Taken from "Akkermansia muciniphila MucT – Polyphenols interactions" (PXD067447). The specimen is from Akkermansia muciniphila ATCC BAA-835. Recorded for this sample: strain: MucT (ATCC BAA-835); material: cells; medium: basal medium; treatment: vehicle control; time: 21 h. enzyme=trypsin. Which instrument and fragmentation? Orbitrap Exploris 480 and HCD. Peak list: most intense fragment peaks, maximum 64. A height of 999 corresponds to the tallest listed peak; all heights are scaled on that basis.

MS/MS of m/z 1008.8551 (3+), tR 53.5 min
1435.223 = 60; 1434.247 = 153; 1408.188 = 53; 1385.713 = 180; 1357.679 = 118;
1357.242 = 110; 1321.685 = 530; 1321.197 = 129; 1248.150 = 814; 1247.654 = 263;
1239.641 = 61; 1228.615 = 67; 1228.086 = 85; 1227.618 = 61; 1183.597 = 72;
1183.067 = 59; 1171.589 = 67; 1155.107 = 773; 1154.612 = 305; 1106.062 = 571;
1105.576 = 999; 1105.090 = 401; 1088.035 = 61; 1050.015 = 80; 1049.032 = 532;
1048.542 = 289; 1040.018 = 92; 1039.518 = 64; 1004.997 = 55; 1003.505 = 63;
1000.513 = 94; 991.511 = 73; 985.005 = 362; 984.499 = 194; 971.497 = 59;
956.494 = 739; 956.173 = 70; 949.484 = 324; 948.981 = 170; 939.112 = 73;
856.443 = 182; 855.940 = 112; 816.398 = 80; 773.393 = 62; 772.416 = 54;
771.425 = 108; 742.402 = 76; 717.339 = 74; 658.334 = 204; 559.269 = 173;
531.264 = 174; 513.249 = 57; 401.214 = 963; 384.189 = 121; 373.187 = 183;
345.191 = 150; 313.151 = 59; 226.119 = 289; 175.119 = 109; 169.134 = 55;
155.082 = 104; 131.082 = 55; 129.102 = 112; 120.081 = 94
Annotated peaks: 175.119 y1 +R, 401.214 y3 +PE, 773.393 y7, 1385.713 y12, 855.940 y16(2+), 984.499 y18(2+) +AW, 1048.542 y19(2+) +Q, 1105.090 y20(2+) +I, 1154.612 y21(2+) +V, 1247.654 y22(2+) +W, 1321.197 y23(2+) +F, 313.151 b4, 384.189 b5 +A, 531.264 b6 +F, 717.339 b7 +W, 816.398 b8 +V, 948.981 b18(2+), 1040.018 y19-NH3(2+), 513.249 b6-H2O, 1039.518 b10-H2O, 1004.997 b19-NH3(2+), 131.082 a2, 226.119 internal PGA, 373.187 internal PGAF, 559.269 internal PGAFW, 658.334 internal PGAFWV, 120.081 F immonium, 856.443 y16(2+)+i, 949.484 b18(2+)+i, 985.005 y18(2+)+i, 1155.107 y21(2+)+i
Putative IDs:
* ASPGAFWVIQAWGGNPTRELLSGLDPER	probable, 90%
Modifications: none; Precursor error: +6.0 ppm; Share of listed intensity explained: 51%; Cleavages seen: 13 of 27; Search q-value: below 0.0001; Protein match: Alpha-N-acetylglucosaminidase (Amuc_1220, B2URG0); Position in protein: 332-359; Organism: Akkermansia muciniphila; Order not shown by the fragments: A1-G4, A11-W12, G13-P16, T17-R18, E19-L21, S22-D25, P26-E27